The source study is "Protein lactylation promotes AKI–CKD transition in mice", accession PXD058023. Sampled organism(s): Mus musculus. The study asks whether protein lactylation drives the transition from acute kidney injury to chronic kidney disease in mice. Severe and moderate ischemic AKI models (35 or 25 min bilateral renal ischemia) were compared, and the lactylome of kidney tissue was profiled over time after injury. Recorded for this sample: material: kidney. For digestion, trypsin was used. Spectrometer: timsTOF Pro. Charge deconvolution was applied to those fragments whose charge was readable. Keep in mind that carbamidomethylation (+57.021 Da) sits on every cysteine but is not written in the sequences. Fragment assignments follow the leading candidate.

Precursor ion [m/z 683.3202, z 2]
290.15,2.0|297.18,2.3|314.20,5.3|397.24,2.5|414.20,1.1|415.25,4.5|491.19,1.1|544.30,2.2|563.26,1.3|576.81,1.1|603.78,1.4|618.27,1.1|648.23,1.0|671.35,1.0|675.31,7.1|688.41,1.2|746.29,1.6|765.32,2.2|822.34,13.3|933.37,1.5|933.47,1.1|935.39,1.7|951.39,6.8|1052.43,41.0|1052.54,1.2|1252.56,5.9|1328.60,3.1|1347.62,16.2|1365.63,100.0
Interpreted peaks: 1365.63 -> p, 1052.43 -> y9, 822.34 -> y7, 951.39 -> y8, 1252.56 -> y10, 314.20 -> b2, 415.25 -> b3, 397.24 -> b3-18, 297.18 -> b2-17, 765.32 -> y6, 544.30 -> b4, 290.15 -> y2, 933.37 -> y8-18, 563.26 -> y4, 618.27 -> y10-17^2
Call: LK[Lactyl]TEGSDLCDR, probability 90%
Molecular formula: C54H92N16O23S
Theoretical neutral mass: 1364.6242 Da
Backbone bonds with an ion: 7 of 10
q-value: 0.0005
Protein's organism: Mus musculus
Neutral mass: 1364.626 Da
Order not fixed by the main ion series: S6-D7, L8-C9, D10-R11